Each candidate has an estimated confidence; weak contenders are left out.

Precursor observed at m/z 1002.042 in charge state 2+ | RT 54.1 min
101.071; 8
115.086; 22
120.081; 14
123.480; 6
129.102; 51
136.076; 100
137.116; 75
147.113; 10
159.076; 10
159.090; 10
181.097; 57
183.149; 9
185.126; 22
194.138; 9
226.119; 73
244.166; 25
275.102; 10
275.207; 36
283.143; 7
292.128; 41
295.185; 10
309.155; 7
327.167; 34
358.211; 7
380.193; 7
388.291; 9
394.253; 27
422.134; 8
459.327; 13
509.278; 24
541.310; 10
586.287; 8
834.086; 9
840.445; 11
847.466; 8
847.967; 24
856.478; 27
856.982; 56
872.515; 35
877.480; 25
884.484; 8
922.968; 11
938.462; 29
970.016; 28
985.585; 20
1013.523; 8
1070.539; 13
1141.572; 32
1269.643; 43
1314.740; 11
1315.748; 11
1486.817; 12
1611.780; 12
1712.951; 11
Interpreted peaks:
mz,ion
101.071,Q immonium
129.102,y1-H2O
136.076,Y immonium
147.113,y1
275.102,b2-NH3
275.207,y2
292.128,b2
309.155,internal-PQT-H2O
327.167,internal-PQT
388.291,y3
459.327,y4
847.466,y16-H2O++
847.967,y16-NH3++
856.478,y16++
872.515,y8
985.585,y9
1314.740,y12
1315.748,y12 isotope
1486.817,y14
Proposed sequence: YQPQTASELIGNELAIKK
Confidence: 0.90
Monoisotopic mass: 2002.0735 Da | Share of listed intensity explained: 39% | Cleavages seen: 9 of 17 | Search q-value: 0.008 | Precursor neutral mass: 2002.069 Da

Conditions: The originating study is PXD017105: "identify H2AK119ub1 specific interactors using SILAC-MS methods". Sample origin: Homo sapiens. Sample conditions: strain: HEK293T; material: nuclear extract pull-down; extract: mononucleosome pull-down, in-gel digest; bait: H2AK119ub1 mononucleosome and unmodified H2A mononucleosome mixed. Digestion protease: trypsin. Acquired on Q Exactive with HCD.